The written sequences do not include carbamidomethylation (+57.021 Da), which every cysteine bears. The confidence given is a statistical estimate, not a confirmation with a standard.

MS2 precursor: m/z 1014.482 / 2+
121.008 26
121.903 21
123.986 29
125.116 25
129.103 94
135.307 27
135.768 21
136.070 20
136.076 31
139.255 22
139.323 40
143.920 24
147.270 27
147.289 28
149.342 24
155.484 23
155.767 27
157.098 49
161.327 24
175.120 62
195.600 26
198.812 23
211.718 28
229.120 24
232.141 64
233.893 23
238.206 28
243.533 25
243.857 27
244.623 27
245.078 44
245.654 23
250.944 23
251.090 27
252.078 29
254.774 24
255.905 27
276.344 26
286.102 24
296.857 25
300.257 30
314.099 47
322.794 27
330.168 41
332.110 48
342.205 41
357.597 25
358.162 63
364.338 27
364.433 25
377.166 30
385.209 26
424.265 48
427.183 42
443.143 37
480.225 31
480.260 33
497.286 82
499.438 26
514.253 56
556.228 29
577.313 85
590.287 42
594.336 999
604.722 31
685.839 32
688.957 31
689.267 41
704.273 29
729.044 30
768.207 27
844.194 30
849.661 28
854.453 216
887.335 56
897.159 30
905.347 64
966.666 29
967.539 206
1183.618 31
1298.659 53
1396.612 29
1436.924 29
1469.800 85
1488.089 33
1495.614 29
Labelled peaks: y(1) +R = 175.120, y(4) +PPQ = 497.286, y(5) +P = 594.336, y(7) +PY = 854.453, y(8) +L = 967.539, y(10) +TD = 1183.618, b(1) +(carb)-I = 157.098, b(3) +LD = 385.209, b(4) +E = 514.253, y(4)-NH3 = 480.260, y(5)-NH3 = 577.313, a(1) = 129.103, int(LD) = 229.120, int(DE) = 245.078, int(DES-H2O) = 314.099, int(TDL) = 330.168, int(DES) = 332.110, int(LDE) = 358.162, Y immonium = 136.076
Top candidate: (carb)-ILDESEDTDLPYPPPQR (prob. 99%)
Mods: carbamylation on the N-terminus; Formula: C88H134N22O33; Bonds covered: 9 of 16; Protein: Dysferlin (DYSF, O75923); Protein positions: 1298-1314; Precursor neutral mass: 2026.949 Da; Order not shown by the fragments: L2-D3, S5-D7, T8-D9, P11-Y12, P14-Q16

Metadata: Sampled organism(s): Homo sapiens. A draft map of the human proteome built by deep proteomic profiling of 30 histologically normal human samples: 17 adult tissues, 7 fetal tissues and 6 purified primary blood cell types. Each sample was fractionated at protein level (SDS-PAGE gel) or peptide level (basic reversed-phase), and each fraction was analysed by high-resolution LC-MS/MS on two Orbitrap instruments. The sample: clinical group: histologically normal; time: adult; material: monocytes; extract: basic reversed-phase peptide fractionation; method: basic reversed-phase fractionation, LTQ Orbitrap Elite; fraction: 21. Proteins were proteolysed with trypsin. Fragmentation | HCD.